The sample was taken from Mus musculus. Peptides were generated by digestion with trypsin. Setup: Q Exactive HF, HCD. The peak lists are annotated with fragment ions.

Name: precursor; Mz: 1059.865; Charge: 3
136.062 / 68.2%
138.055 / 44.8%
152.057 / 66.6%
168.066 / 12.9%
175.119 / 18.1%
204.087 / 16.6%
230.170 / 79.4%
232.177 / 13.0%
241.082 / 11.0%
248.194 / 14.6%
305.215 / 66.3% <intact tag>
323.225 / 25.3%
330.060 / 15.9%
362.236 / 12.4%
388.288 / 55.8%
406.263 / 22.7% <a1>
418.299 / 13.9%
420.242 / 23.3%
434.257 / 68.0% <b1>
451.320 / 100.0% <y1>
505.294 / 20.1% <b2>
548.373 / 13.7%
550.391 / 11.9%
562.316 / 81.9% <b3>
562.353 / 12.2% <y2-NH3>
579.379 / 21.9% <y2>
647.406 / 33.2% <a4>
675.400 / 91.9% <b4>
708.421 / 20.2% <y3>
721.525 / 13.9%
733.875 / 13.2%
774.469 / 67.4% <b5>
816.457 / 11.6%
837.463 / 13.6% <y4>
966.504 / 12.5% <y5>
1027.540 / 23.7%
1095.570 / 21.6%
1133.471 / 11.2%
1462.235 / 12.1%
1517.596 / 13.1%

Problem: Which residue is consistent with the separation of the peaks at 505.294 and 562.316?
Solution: Delta = 57.022; match: glycine (G) (residue mass 57.021).

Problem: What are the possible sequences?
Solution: [+304.2071]-EAGIVHS[+79.9663]DAEK[+304.2071]EQEEEEQK[+304.2071]
ID confidence: secure, 99%